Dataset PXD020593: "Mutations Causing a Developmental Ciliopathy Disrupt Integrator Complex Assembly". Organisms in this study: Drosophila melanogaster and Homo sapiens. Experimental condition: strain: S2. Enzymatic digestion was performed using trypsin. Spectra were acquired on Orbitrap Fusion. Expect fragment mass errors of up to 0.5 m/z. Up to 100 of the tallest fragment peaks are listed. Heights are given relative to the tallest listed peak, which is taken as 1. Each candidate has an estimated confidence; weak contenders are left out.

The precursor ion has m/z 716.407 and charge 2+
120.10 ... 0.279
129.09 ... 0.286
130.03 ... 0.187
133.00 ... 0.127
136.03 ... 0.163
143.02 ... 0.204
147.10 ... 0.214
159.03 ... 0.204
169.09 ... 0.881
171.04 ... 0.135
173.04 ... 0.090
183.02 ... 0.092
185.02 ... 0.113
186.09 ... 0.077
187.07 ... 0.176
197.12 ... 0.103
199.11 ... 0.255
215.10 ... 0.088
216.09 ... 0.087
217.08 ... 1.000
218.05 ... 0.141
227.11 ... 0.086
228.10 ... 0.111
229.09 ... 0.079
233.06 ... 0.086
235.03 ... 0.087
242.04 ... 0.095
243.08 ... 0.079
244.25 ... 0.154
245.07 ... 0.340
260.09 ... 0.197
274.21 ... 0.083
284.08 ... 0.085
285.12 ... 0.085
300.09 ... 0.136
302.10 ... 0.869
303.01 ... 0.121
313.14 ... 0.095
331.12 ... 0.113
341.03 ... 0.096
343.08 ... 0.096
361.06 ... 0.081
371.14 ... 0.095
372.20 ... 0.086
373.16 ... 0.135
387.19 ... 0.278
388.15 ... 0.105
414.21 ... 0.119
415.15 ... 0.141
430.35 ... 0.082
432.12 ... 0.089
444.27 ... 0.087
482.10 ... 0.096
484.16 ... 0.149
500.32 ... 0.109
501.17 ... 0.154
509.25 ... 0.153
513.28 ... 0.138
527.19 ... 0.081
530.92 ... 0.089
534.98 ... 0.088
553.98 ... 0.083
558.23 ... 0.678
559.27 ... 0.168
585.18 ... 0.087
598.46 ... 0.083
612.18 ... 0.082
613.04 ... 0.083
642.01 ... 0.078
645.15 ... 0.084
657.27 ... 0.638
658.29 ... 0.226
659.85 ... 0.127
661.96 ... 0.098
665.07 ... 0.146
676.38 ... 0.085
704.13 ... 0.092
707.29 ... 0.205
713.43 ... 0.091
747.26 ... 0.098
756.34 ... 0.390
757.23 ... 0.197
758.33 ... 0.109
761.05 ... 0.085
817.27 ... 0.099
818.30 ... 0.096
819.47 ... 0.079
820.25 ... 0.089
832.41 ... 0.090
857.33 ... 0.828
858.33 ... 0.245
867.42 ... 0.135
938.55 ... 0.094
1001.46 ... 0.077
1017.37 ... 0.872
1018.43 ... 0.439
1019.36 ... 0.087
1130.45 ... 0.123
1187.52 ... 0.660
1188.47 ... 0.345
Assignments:
* 147.10 = y(1)
* 260.09 = y(2)
* 373.16 = y(3)
* 501.17 = y(4)
* 558.23 = y(5)
* 657.27 = y(6)
* 756.34 = y(7)
* 857.33 = y(8)
* 1017.37 = y(9)
* 509.25 = y(9) 2+
* 1130.45 = y(10)
* 1187.52 = y(11)
* 659.85 = y(12) 2+
* 245.07 = b(2)
* 302.10 = b(3)
* 415.15 = b(4)
* 676.38 = b(6)
* 242.04 = y(2)-H2O
* 484.16 = y(4)-NH3
* 227.11 = b(2)-H2O
* 284.08 = b(3)-H2O
* 217.08 = a(2)
* 387.19 = a(4)
* 707.29 = precursor-H2O 2+
* 559.27 = y(5) 13C
* 658.29 = y(6) 13C
* 858.33 = y(8) 13C
* 1018.43 = y(9) 13C
* 1188.47 = y(11) 13C
Proposed peptides:
1. LMGLC[Carbamidomethyl]TVVGQLLK, 0.99
Modifications: carbamidomethylation on C5
Monoisotopic mass: 1430.7989 Da
Share of listed intensity explained: 53%
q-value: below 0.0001
Precursor neutral mass: 1430.799 Da
Order not shown by the fragments: none